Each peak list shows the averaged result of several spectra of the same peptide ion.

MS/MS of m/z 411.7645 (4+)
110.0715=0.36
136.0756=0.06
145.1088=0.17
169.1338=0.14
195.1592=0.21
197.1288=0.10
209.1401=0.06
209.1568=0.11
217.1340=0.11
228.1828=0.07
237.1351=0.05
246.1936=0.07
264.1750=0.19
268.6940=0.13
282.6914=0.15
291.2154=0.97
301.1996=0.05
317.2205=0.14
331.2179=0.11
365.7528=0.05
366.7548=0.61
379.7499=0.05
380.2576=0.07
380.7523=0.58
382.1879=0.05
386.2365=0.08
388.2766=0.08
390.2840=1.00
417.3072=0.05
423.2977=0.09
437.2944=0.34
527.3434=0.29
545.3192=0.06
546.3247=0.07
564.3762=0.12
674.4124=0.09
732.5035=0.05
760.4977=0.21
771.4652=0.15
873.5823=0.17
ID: (+144.10)-K(+144.10)FPVLPFHVK(+144.10)
Posterior probability: 0.99
Mods: an iTRAQ 4-plex tag on the N-terminus, an iTRAQ 4-plex tag on K1 and an iTRAQ 4-plex tag on K10
Assignments: 110.07 [H immonium] | 145.11 [whole tag] | 169.13 [int. PV-28] | 197.13 [int. PV] | 209.14 [int. HV-28] | 209.16 [b(1)^2] | 237.14 [int. HV] | 264.18 [y(3)^2] | 282.69 [b(2)^2] | 291.22 [y(1)] | 331.22 [b(3)^2] | 380.75 [b(4)^2] | 382.19 [int. PFH] | 386.24 [y(5)^2] | 390.28 [y(2)] | 417.31 [b(1)] | 437.29 [b(5)^2] | 527.34 [y(3)] | 564.38 [b(2)] | 674.41 [y(4)] | 732.50 [a(4)] | 760.50 [b(4)] | 771.47 [y(5)] | 873.58 [b(5)]

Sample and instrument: The sample under study is from Plasmodium falciparum. Peptide fragmentation: HCD.